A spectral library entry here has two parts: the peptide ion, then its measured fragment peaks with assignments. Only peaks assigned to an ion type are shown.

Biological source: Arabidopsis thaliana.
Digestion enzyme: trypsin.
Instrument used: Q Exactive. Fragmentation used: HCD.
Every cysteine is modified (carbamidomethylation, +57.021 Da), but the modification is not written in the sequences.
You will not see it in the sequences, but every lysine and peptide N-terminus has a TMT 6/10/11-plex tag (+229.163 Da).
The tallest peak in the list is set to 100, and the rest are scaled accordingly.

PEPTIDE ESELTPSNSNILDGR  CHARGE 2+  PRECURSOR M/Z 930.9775
175.119 | 8 y1
230.170 | 22 intact tag
232.140 | 100 y2
331.217 | 12 a1
347.166 | 6 y3
359.212 | 25 b1
446.243 | 13 b2
460.253 | 5 y4
547.292 | 13 a3
575.287 | 43 b3
660.377 | 8 a4
687.376 | 6 y6
688.371 | 41 b4
761.426 | 9 a5
771.405 | 10 b5-H2O
774.413 | 6 y7
789.419 | 72 b5
921.975 | 24 prec-H2O++
922.472 | 35 prec-NH3++
973.498 | 5 b7
1055.517 | 6 y10-NH3
1072.537 | 59 y10
1087.544 | 5 b8
1156.564 | 4 b9-H2O
1173.585 | 19 y11
1286.675 | 14 y12
1288.624 | 12 b10
1502.743 | 15 y14
1629.828 | 8 b13
Assignment confidence: 0.99

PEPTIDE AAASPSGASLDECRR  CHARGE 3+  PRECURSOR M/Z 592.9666
175.118 | 49 y1
230.169 | 56 intact tag
246.128 | 31 y3++
301.204 | 19 b1
310.650 | 58 y4++
372.239 | 16 b2
443.278 | 36 b3
512.298 | 16 b4-H2O
530.313 | 100 b4
586.964 | 27 prec-H2O+++
587.291 | 24 prec-NH3+++
603.261 | 15 y4-NH3
624.288 | 22 y11++
718.293 | 34 y5-NH3
738.831 | 22 y14++
771.422 | 29 b7
801.870 | 18 b14++
918.390 | 19 y7-NH3
1157.582 | 20 b11
Assignment confidence: 0.99

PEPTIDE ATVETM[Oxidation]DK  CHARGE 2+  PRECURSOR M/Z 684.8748
230.170 | 9 intact tag
273.212 | 3 a1
301.207 | 4 b1
376.275 | 10 y1
402.255 | 4 b2
473.330 | 3 a3
491.303 | 2 y2
501.323 | 4 b3
574.339 | 1 y3-CH4SO
630.366 | 5 b4
652.877 | 100 prec-CH4SO++
675.388 | 3 y4-CH4SO
675.872 | 2 prec-H2O++
703.422 | 1 a5
731.414 | 2 b5
739.383 | 1 y4
804.430 | 3 y5-CH4SO
903.496 | 2 y6-CH4SO
929.477 | 6 b7-CH4SO
993.474 | 2 b7
1004.545 | 3 y7-CH4SO
Assignment confidence: 0.99

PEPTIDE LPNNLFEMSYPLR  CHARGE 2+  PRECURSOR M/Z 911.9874
175.118 | 14 y1
230.170 | 100 intact tag
315.259 | 53 a1
326.146 | 9 internal PNN
343.253 | 67 b1
368.229 | 15 y3-NH3
385.255 | 10 y3
548.320 | 5 y4
635.357 | 5 y5
668.395 | 9 b4
766.391 | 16 y6
781.477 | 11 b5
895.434 | 10 y7
903.479 | 14 prec-NH3++
928.547 | 8 b6
1042.502 | 18 y8
1057.591 | 10 b7
1155.585 | 7 y9
1269.635 | 7 y10
1275.659 | 6 b9
1383.672 | 6 y11
1480.725 | 79 y12
Assignment confidence: 0.99